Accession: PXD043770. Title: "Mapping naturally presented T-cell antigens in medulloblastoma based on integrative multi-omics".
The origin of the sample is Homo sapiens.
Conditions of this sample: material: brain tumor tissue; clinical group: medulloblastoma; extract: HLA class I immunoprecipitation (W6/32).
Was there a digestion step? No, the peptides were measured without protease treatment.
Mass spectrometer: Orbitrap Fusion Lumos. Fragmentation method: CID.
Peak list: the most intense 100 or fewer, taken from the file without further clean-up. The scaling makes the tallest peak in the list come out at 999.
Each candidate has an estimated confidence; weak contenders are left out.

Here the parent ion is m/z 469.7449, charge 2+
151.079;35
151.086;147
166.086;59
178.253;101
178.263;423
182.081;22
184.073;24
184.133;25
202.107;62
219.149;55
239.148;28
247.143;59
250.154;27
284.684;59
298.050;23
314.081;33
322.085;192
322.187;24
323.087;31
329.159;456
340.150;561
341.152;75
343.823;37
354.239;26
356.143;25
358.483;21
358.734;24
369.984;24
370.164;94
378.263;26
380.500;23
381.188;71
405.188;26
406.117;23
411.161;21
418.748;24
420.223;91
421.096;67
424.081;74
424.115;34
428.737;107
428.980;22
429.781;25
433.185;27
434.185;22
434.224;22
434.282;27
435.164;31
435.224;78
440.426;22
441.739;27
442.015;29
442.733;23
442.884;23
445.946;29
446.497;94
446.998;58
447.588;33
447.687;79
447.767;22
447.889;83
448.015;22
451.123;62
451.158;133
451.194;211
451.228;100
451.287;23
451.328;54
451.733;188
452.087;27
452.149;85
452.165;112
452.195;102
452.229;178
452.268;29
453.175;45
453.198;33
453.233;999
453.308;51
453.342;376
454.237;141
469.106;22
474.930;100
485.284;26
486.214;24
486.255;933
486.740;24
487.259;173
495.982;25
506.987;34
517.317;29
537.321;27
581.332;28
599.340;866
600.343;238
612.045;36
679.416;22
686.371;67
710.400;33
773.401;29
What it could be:
1. LESGVISSF 75%
2. GVTIDLSSF 20%
Observed mass: 937.475 Da
Fragment ions for the first candidate: 166.086 (y1), 340.150 (y3), 341.152 (y3 iso1), 435.224 (y4-H2O), 453.233 (y4), 454.237 (y4 iso1), 486.255 (b5), 487.259 (b5 iso1), 581.332 (b6-H2O), 599.340 (b6), 600.343 (b6 iso1), 686.371 (b7), 773.401 (b8)